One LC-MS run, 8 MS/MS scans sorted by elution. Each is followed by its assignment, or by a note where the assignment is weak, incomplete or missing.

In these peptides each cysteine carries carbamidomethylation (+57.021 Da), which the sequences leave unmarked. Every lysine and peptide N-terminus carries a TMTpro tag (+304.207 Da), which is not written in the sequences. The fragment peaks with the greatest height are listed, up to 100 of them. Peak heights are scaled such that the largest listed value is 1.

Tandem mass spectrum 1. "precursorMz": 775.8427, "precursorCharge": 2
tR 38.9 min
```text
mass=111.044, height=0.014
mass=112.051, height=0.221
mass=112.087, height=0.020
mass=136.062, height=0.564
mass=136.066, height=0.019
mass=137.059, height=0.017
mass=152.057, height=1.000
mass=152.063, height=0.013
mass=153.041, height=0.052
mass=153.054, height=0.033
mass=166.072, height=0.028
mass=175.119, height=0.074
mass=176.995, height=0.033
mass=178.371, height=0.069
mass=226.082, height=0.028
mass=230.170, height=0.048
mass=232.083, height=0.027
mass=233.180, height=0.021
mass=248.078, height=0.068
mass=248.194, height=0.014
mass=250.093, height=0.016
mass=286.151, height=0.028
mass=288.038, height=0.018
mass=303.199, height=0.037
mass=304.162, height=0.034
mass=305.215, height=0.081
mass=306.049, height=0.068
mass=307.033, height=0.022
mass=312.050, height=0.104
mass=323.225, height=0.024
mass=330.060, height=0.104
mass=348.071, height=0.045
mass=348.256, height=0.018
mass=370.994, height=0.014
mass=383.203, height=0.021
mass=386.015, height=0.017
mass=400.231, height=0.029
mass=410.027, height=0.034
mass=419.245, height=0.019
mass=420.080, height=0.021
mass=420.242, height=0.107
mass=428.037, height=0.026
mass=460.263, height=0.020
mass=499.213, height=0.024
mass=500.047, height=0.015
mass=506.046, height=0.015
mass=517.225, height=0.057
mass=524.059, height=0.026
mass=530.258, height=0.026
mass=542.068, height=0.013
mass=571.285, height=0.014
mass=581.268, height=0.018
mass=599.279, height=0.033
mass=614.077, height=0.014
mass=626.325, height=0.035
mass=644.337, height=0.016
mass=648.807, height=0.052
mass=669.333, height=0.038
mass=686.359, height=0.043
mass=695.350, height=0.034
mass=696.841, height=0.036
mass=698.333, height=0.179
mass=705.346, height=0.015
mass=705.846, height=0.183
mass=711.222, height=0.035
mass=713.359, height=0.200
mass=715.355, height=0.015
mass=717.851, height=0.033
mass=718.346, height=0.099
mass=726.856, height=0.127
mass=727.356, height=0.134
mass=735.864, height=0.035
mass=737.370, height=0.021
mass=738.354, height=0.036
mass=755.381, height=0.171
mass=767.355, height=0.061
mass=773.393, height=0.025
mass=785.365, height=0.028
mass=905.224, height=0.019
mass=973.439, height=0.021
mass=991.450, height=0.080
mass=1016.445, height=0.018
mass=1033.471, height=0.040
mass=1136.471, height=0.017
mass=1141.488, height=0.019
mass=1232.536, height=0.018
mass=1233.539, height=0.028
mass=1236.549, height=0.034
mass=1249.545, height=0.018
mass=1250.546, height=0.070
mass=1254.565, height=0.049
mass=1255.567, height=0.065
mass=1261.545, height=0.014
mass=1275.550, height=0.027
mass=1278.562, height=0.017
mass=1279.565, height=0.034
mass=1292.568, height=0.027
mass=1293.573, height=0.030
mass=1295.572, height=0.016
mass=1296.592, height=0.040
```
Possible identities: {"DYDS(ph)PERER": "99%"}
Peaks accounted for:
Imm-R-NH3: 112.09
y1: 175.12
y2-H2O: 286.15
y2: 304.16
tag ion: 305.22
b1: 420.24
y3: 460.26
y5-NH3: 669.33
y5: 686.36
b3: 698.33
precursor-H3PO4++: 726.86
precursor-H3PO4++ 13C: 727.36
y6-H3PO4: 755.38
b4-H3PO4: 767.36
y8-H3PO4: 1033.47

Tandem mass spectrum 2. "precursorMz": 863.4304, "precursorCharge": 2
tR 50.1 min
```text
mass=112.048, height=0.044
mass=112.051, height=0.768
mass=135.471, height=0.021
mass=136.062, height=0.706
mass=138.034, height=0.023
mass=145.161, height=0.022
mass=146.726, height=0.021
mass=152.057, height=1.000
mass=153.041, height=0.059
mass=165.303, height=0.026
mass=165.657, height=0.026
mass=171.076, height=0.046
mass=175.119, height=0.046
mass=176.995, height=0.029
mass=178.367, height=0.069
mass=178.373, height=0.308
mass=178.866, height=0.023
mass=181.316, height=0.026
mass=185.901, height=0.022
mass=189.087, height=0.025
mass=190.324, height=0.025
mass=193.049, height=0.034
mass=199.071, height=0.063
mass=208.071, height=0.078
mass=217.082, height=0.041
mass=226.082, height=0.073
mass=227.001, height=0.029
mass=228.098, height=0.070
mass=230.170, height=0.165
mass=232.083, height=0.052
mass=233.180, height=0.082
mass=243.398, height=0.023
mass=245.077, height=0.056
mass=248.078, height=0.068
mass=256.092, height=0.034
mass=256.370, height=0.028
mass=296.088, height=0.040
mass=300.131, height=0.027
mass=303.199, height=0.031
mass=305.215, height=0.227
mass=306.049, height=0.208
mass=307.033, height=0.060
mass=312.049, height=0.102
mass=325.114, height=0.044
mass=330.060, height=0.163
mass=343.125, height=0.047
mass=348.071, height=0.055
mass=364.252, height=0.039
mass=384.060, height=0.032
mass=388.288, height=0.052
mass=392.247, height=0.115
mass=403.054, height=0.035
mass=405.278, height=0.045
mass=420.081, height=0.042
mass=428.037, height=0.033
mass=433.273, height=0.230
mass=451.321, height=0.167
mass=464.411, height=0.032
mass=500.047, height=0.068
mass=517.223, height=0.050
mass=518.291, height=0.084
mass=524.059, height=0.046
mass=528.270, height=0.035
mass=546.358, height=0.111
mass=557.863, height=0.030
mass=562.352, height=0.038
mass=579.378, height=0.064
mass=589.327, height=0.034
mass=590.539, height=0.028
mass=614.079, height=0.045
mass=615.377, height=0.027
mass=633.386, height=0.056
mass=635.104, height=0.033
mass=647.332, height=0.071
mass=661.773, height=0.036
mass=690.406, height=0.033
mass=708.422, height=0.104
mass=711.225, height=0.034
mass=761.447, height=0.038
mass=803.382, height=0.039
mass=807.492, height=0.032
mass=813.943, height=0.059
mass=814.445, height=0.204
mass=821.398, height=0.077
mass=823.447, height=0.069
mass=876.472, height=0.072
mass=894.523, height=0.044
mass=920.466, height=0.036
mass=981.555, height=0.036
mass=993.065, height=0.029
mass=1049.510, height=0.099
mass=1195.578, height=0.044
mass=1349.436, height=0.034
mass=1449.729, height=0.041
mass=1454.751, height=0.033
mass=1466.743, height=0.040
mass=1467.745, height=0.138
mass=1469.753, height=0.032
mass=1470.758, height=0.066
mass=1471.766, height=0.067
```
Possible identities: {"SGS(ph)ESSVEQK": "85%"}
Peaks accounted for:
tag ion: 305.22
a1: 364.25
b1: 392.25
y1: 451.32
b3-H3PO4: 518.29
y2-NH3: 562.35
y2: 579.38
b4-H3PO4: 647.33
y3-H2O: 690.41
y3: 708.42
y4: 807.49
precursor-H3PO4++: 814.45
b6-H3PO4: 821.40
y5: 894.52
b7-H3PO4: 920.47
y6: 981.56
b8-H3PO4: 1049.51

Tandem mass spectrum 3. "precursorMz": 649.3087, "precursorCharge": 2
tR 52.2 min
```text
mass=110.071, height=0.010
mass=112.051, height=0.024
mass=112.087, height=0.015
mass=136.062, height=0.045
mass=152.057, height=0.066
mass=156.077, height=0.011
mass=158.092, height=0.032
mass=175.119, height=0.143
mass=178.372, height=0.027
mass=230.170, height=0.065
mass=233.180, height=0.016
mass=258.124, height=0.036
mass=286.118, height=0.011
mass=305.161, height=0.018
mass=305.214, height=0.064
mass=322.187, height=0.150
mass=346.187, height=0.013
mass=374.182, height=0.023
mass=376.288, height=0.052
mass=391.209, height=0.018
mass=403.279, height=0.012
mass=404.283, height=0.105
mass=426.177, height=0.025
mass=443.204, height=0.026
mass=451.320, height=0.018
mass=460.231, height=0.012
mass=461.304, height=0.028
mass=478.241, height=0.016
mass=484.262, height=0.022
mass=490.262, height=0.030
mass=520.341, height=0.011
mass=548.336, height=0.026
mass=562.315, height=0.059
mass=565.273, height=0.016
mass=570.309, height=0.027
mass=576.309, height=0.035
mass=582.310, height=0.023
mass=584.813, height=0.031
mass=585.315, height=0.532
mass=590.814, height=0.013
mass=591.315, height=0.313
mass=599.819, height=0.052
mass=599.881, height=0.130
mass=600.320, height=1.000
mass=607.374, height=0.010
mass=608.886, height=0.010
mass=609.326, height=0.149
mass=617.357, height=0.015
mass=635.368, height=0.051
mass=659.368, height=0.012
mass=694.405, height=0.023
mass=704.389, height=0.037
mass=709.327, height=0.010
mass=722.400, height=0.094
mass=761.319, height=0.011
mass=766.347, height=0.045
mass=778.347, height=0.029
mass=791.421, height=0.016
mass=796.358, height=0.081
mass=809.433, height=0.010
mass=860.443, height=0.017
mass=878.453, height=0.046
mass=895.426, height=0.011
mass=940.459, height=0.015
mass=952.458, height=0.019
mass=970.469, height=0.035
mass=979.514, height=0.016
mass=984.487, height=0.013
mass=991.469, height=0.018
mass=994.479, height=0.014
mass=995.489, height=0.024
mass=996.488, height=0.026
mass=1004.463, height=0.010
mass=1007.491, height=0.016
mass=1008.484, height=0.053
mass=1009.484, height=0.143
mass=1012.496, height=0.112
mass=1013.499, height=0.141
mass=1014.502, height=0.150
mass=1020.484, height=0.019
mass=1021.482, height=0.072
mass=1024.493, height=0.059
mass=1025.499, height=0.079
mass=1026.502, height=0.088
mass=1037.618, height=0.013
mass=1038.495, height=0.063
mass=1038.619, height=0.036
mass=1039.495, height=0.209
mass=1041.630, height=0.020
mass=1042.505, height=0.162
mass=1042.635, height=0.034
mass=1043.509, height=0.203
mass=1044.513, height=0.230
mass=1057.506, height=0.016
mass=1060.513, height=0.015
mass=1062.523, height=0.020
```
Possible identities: {"VGSSSSS(ph)FR": "95%"}
Peaks accounted for:
Imm-R-NH3: 112.09
y1-NH3: 158.09
y1: 175.12
y2-NH3: 305.16
tag ion: 305.21
y2: 322.19
a1: 376.29
y3-H3PO4: 391.21
b1: 404.28
b2: 461.30
y4-H3PO4: 478.24
a3: 520.34
b3: 548.34
y5-H3PO4: 565.27
precursor-H3PO4++: 600.32
a4: 607.37
b4-H2O: 617.36
b4: 635.37
a5: 694.41
b5-H2O: 704.39
b5: 722.40
b6-H2O: 791.42
y8-H3PO4: 796.36
b6: 809.43
b7-H3PO4: 878.45

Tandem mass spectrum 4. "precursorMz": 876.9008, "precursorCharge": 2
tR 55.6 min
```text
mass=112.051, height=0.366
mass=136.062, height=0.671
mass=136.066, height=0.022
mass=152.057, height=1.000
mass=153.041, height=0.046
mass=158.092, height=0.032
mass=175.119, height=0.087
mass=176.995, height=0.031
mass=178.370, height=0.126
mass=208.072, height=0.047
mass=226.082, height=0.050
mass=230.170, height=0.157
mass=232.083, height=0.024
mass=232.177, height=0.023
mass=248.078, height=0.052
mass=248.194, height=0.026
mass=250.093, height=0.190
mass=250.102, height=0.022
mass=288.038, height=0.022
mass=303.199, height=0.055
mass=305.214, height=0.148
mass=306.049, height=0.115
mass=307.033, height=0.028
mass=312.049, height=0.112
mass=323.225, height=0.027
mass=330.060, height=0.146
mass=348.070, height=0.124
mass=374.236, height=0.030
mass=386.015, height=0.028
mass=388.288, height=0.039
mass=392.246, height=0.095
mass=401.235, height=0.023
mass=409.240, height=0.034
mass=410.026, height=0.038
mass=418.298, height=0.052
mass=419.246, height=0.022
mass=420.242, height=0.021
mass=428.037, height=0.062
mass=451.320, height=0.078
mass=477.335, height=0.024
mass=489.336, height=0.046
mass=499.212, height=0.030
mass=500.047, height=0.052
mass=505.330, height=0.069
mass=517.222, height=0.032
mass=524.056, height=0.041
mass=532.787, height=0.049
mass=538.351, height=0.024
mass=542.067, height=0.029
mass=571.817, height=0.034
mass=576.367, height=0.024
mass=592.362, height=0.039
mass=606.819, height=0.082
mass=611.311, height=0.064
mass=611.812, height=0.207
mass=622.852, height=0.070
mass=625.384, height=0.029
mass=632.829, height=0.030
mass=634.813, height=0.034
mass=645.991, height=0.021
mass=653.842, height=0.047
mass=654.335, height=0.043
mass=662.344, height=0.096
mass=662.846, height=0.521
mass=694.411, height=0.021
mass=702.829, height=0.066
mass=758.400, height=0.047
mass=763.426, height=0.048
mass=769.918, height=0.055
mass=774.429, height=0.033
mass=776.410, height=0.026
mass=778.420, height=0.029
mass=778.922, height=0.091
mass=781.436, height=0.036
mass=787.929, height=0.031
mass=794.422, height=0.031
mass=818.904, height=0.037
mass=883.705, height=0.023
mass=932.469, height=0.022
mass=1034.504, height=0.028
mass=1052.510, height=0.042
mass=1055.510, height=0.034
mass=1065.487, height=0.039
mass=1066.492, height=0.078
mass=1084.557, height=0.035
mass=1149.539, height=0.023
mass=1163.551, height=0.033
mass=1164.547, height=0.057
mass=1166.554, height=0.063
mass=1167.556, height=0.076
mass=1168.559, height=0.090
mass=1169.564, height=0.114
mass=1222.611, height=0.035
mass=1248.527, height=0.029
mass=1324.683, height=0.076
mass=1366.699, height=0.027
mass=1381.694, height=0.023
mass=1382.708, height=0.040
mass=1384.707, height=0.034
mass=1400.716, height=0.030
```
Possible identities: {"SISS(ph)DSS(ph)SSK": "45%", "SISS(ph)DS(ph)SSSK": "30%", "SISSDS(ph)S(ph)SSK": "15%"}
Positional isomers that this scan does not fully resolve.
Peaks accounted for (first sequence):
tag ion: 305.21
b1: 392.25
y1: 451.32
a2: 477.34
b2: 505.33
y2: 538.35
b3: 592.36
y3: 625.38
y4-H3PO4: 694.41
b5-H3PO4: 776.41
y5-H3PO4: 781.44

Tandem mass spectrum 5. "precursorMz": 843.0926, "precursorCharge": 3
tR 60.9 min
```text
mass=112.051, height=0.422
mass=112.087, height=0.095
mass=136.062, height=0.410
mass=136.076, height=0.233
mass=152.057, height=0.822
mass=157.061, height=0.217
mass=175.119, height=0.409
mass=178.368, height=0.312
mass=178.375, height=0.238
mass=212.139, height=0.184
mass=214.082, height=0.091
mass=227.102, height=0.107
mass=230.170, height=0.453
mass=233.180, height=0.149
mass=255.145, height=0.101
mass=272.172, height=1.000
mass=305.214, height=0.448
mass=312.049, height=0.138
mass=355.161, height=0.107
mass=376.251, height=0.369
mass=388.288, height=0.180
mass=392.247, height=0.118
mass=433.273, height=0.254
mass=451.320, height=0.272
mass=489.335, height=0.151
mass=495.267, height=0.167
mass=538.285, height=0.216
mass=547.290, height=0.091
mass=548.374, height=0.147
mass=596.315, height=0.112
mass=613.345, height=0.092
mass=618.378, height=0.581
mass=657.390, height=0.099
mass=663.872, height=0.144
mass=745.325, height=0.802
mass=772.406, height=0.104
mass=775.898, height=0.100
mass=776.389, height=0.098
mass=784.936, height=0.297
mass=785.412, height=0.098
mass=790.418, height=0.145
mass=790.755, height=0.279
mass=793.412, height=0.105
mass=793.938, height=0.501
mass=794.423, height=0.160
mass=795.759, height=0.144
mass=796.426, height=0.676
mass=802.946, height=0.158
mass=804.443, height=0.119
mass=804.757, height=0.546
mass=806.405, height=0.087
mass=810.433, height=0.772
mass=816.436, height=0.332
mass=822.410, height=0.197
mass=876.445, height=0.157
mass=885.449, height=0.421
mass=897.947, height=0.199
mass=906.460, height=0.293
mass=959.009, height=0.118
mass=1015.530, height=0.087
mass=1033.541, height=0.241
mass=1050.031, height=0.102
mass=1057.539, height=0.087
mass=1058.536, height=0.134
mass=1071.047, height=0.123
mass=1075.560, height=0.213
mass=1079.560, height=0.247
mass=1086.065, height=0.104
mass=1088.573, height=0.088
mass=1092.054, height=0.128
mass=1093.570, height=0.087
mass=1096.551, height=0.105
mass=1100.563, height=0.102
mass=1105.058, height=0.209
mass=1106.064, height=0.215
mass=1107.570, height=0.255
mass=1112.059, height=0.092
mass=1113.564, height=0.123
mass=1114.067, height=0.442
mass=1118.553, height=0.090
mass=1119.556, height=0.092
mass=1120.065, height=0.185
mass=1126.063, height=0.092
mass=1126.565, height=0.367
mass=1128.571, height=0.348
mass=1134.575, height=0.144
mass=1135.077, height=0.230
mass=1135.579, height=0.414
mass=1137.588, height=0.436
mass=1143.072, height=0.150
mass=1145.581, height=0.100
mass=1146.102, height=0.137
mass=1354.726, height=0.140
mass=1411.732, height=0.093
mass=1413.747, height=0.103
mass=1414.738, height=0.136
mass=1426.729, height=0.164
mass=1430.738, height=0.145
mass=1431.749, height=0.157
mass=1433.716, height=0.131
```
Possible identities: {"ALEPEQPREPRPETPGS(ph)PR": "95%"}
Peaks accounted for:
Imm-R-NH3: 112.09
y1: 175.12
y2-NH3: 255.15
y2: 272.17
tag ion: 305.21
internal-PEQ: 355.16
b1: 376.25
b2: 489.34
y5-H3PO4: 495.27
y10-H3PO4++: 538.29
y6-H3PO4: 596.32
b8++: 613.35
b3: 618.38
y14-H3PO4++: 793.41
b11++: 804.44
precursor-H3PO4+++: 810.43
y8-H3PO4: 822.41
y16-H3PO4++: 906.46
b14-H2O++: 959.01
y10-H3PO4: 1075.56
b17-H3PO4++: 1079.56
b17-H2O++: 1119.56
b17-H2O++ 13C: 1120.07
b9: 1354.73

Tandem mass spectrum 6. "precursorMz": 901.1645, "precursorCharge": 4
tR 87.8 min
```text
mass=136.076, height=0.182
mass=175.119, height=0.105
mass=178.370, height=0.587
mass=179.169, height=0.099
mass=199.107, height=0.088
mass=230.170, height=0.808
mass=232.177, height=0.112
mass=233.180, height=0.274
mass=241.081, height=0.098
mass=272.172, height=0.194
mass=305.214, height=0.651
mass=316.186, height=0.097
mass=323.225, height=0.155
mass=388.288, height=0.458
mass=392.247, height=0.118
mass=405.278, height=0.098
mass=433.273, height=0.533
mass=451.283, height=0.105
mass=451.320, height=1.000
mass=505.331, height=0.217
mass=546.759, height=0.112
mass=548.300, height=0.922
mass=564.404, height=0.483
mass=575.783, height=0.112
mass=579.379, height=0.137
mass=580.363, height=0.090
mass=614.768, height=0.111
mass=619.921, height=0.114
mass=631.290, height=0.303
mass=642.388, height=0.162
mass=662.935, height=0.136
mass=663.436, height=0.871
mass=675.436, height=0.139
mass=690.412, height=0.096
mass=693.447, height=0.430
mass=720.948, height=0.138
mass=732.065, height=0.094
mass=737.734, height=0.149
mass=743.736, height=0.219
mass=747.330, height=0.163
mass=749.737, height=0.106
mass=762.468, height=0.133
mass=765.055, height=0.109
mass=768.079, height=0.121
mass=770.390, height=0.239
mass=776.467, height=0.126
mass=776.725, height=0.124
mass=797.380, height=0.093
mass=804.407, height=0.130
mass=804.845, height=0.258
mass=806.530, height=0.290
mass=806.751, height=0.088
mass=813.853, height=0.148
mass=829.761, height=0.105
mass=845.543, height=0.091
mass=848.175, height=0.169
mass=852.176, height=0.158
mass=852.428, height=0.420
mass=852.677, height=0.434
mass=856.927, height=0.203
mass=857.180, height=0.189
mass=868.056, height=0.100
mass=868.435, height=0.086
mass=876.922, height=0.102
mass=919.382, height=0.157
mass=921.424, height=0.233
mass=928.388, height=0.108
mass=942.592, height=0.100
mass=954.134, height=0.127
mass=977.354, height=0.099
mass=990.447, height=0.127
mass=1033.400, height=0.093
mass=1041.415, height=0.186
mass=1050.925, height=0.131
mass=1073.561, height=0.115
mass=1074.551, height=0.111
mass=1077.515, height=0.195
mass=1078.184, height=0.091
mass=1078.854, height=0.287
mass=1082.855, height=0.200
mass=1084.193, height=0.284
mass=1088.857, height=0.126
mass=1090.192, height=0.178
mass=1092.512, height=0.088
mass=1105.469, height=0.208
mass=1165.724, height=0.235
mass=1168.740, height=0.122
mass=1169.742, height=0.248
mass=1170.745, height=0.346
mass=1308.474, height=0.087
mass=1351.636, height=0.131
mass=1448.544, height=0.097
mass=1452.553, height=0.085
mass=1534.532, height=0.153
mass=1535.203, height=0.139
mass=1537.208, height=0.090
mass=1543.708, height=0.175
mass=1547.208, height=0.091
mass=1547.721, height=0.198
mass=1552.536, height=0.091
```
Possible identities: {"QNGS(ph)NDSDRYS(ph)DNDEDSKIELK": "20%", "QNGSNDSDRY(ph)S(ph)DNDEDSKIELK": "15%", "QNGSNDS(ph)DRYS(ph)DNDEDSKIELK": "15%", "QNGS(ph)NDS(ph)DRYSDNDEDSKIELK": "10%"}
Positional isomers that this scan does not fully resolve.
Peaks accounted for (first sequence):
Imm-Y: 136.08
tag ion: 305.21
a1: 405.28
b1: 433.27
y1: 451.32
y2: 564.40
y5++: 619.92
y6++: 663.44
y3-H2O: 675.44
y3: 693.45
y7++: 720.95
internal-SKIE: 762.47
y8-H2O++: 776.47
y4: 806.53
y13-H3PO4++: 1073.56

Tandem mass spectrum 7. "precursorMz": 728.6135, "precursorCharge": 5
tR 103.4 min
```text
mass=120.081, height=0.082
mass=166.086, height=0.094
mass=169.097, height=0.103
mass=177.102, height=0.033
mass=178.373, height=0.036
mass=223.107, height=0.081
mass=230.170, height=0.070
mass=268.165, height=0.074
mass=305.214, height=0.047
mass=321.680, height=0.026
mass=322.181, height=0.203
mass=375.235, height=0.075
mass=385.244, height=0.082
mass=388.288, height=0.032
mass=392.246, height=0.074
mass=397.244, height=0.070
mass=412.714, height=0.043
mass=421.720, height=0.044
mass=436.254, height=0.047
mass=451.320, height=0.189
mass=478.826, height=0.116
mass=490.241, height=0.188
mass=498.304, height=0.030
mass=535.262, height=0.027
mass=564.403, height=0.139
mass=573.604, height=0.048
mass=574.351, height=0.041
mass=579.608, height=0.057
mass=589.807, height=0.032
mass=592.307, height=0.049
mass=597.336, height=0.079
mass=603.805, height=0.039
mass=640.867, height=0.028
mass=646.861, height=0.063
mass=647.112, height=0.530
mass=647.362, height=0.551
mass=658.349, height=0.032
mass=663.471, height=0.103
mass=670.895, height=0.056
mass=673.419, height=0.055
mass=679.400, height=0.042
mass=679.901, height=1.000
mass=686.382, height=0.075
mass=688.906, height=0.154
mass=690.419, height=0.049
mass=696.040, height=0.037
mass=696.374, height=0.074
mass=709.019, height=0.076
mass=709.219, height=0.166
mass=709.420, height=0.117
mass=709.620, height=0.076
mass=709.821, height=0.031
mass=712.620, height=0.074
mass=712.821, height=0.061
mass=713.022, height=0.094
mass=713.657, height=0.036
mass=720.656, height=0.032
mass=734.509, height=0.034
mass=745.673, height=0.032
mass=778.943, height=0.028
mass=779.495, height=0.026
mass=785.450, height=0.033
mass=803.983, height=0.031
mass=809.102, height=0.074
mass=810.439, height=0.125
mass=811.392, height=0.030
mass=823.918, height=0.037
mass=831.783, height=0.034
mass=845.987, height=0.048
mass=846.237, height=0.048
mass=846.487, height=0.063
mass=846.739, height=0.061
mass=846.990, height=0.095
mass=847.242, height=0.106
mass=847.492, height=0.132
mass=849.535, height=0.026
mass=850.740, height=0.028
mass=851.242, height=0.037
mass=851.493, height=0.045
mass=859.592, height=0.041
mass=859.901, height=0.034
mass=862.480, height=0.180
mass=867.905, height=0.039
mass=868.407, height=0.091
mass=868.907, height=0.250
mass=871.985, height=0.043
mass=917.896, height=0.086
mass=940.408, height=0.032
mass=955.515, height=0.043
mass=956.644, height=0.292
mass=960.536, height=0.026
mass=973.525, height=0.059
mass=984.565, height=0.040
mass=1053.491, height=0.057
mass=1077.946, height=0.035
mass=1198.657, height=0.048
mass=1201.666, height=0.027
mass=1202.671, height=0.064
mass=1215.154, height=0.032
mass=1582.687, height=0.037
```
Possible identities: {"SSNRDDNLPLTEAVRPKT(ph)PPVVIK": "85%"}
Peaks accounted for:
tag ion: 305.21
b1: 392.25
y1: 451.32
y6++: 478.83
b6++: 490.24
y2: 564.40
b8++: 603.81
b15+++: 658.35
y3: 663.47
precursor-H3PO4^5: 709.02
precursor-H3PO4^5 13C: 709.22
precursor-H3PO4^5 13C2: 709.42
precursor-H3PO4^5 13C3: 709.62
b12++: 823.92
y5: 859.59
y6: 956.64

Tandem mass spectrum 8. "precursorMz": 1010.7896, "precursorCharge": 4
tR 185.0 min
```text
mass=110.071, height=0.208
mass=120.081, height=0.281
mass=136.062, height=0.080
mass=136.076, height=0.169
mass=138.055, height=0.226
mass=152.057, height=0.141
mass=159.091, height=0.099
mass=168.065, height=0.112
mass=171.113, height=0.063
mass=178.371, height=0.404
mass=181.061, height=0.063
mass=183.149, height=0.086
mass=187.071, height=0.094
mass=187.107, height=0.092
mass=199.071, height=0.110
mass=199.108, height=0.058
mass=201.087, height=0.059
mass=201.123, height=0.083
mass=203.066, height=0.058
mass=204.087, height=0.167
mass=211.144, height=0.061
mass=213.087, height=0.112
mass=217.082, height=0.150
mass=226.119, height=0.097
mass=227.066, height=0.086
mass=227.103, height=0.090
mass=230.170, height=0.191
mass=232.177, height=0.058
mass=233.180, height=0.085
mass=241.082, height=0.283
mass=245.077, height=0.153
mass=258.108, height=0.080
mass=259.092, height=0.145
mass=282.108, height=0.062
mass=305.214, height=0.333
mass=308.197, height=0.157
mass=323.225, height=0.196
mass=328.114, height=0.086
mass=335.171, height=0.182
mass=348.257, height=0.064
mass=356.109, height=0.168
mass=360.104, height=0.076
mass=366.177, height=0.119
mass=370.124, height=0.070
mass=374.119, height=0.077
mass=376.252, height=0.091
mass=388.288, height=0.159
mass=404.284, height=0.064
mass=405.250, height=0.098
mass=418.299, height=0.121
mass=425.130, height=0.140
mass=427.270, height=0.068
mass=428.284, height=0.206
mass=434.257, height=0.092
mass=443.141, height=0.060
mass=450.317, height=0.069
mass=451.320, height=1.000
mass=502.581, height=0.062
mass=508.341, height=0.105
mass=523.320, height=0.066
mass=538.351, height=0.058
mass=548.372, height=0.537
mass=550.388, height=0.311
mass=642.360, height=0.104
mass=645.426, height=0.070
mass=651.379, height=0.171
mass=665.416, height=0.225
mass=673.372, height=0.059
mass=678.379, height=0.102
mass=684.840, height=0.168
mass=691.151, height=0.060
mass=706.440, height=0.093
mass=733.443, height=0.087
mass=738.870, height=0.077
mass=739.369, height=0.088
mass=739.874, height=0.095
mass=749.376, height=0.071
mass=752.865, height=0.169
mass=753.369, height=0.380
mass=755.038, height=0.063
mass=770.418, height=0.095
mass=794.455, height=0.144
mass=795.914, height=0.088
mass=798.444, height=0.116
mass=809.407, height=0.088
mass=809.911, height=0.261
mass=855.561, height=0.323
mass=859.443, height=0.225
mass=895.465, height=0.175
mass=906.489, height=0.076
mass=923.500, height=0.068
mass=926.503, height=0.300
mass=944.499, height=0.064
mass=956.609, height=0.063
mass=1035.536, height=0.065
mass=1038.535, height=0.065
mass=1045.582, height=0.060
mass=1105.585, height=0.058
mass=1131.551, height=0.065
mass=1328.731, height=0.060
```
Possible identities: {"AFQFQPPLPPGT(ph)PPPLPQGT(ph)PPPLFTPPLPK": "85%"}
Peaks accounted for:
Imm-F: 120.08
tag ion: 305.21
internal-PPL: 308.20
a1: 348.26
b1: 376.25
internal-PPLP: 405.25
y5++: 428.28
y1: 451.32
b2: 523.32
y2: 548.37
b3: 651.38
b4: 798.44
y5: 855.56
b5: 926.50
y6: 956.61

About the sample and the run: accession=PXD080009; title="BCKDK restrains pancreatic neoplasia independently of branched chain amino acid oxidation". The sample was sourced from Mus musculus. Sample conditions: material: pancreas tissue; extract: phosphopeptide enrichment (Fe-NTA). Cleaved with trypsin. Setup: Orbitrap Fusion Lumos, HCD.